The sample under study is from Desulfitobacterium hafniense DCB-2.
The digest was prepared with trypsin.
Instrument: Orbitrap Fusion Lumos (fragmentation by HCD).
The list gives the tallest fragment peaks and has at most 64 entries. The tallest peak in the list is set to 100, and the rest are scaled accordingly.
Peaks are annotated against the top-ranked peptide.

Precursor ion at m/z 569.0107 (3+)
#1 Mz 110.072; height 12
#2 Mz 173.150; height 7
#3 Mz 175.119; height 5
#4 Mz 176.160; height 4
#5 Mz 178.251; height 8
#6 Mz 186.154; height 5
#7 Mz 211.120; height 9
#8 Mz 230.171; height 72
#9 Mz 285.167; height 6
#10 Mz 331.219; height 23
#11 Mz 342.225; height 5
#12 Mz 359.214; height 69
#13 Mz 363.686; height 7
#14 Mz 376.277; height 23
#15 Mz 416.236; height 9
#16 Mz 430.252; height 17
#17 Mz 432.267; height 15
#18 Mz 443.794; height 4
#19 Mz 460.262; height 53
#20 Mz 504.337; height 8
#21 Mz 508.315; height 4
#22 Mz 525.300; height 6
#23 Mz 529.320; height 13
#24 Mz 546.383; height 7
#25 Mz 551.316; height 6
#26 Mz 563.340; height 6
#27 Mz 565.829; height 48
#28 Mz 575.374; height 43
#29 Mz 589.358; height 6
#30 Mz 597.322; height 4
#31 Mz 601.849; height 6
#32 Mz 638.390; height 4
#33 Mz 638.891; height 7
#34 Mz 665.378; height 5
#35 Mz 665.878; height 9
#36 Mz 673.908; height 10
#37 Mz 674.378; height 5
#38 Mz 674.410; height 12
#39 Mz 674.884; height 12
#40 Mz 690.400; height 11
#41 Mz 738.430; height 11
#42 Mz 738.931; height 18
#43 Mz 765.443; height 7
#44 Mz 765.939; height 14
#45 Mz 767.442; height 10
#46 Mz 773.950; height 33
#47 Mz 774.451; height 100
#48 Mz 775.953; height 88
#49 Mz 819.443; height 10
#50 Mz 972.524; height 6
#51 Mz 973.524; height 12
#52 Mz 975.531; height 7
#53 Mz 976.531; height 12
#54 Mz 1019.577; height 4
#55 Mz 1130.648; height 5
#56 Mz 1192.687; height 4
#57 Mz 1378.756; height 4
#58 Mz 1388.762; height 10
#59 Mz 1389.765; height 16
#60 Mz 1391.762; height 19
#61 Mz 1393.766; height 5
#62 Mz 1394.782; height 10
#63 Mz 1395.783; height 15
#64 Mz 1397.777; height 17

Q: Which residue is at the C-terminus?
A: Residue: lysine (K).

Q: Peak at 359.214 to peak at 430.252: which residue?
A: Peak-to-peak difference 71.038; matches alanine (A), residue mass 71.037.

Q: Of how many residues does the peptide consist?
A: 9 amino acid residues.

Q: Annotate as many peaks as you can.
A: y1 at 376.277, y2 at 504.337, y3 at 575.374, y4 at 690.400, y5 at 819.443, y7^2 at 638.390, y8^2 at 673.908, b1 at 359.214, b2 at 430.252, b3 at 529.320, b4^2 at 443.794, b5^2 at 508.315, b6 at 1130.648, b6^2 at 565.829, b8^2 at 665.378, a1 at 331.219, precursor-NH3^3 at 563.340, intact tag at 230.171, y8^2 iso1 at 674.410

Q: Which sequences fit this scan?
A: [TMT6plex]-EAVK[TMT6plex]EDAQK[TMT6plex]
Est. probability: 99%

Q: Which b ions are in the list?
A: b1, b2, b3, b4, b5, b6 and b8.

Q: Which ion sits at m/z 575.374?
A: At m/z 575.374 the ion is y3, which denotes the last 3 residues (AQK), charge 1+.